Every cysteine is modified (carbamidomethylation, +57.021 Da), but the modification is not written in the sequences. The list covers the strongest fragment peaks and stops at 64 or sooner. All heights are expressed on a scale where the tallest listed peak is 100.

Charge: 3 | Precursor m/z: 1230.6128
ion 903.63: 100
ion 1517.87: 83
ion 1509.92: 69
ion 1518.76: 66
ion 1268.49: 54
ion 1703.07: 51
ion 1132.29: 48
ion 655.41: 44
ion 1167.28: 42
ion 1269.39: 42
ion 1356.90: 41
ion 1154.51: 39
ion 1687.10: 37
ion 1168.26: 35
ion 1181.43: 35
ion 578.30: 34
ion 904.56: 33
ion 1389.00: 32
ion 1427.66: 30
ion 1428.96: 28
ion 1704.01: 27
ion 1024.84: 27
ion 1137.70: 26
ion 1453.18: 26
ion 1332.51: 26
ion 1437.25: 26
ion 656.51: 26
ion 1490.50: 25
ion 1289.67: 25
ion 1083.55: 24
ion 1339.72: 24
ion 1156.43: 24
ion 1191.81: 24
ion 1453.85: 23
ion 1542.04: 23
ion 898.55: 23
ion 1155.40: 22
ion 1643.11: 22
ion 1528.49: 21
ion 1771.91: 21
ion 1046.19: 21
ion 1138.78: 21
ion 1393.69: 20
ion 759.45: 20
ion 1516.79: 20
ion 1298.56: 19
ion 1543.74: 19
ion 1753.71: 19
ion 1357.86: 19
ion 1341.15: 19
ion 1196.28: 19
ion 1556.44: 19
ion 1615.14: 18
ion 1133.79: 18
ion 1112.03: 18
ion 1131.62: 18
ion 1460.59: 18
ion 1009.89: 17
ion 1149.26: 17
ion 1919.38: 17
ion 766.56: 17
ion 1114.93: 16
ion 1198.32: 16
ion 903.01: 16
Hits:
  RKPPVPLDWAEVQSQGEETNASDQQNEPQLGLK isolated at M+1, 0.85
Elemental formula: C158H250N46O56
Monoisotopic mass: 3687.8129 Da
Order not shown by the fragments: R1-K2, P3-V5, P6-D8, W9-E11, V12-Q13, S14-N20, S22-D23, P28-L30, G31-K33
Fragment matches:
655.41 y6
898.55 y8
1154.51 y10
1356.90 y12
1427.66 y13
1393.69 y25(2+)
1556.44 y28(2+)
1703.07 y31(2+)
578.30 b5
903.63 b8
1289.67 b11
1516.79 b13
1131.62 b20(2+)
1167.28 b21(2+)
1268.49 b23(2+)
1332.51 b24(2+)
1453.18 b26(2+)
1517.87 b27(2+)
1687.10 b30(2+)
1339.72 y12-NH3
1771.91 y16 or b32(2+)
904.56 b8 M+1
1155.40 y10 M+1
1357.86 y12 M+1

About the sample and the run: The sample derives from Homo sapiens. Recorded for this sample: strain: HEK293 Flp-In T-REx; material: cells; genotype: tetracycline-inducible BirA*-glucocorticoid receptor (wild type GR); treatment: vehicle (ethanol); time: 2 h; temperature: heat shock 43 °C; extract: SUMO2/3 immunoprecipitation. The digest was prepared with trypsin. These are CID spectra acquired on LTQ Orbitrap Elite. Low-resolution MS/MS; allow 0.5 m/z on fragment masses.